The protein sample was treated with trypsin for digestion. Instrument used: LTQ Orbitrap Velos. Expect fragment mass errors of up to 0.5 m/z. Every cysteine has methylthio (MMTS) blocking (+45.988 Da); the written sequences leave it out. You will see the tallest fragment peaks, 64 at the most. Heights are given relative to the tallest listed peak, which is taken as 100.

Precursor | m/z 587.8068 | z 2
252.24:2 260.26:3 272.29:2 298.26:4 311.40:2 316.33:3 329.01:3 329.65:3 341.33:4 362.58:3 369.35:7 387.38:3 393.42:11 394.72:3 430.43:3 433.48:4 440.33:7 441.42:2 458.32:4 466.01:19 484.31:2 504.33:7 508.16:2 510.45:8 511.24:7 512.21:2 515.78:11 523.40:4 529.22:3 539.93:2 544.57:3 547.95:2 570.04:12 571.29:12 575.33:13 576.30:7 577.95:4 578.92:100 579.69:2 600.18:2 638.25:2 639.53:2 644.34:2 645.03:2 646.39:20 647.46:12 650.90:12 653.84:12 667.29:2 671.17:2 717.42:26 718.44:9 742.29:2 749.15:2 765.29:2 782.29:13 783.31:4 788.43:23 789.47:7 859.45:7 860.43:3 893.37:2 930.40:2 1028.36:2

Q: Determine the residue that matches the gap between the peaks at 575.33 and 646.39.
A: The peaks are 71.06 apart, matching alanine (A) with residue mass 71.04.

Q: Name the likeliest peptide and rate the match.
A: EDAAAAAAAASKK
Probability: 99%

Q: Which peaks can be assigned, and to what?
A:
y9 2+	394.72
b5	458.32
y11 2+	466.01
y5	504.33
y12 2+	523.40
b6	529.22
y6	575.33
y6 13C	576.30
precursor-H2O 2+	578.92
y7	646.39
y8	717.42
y8 13C	718.44
b9	742.29
y9	788.43
y9 13C	789.47
y10	859.45
y10 13C	860.43

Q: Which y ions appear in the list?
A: y5, y6, y7, y8, y9, y10, y11 and y12.

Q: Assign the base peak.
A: The signal at m/z 578.92 corresponds to precursor-H2O 2+, namely the whole peptide after loss of water.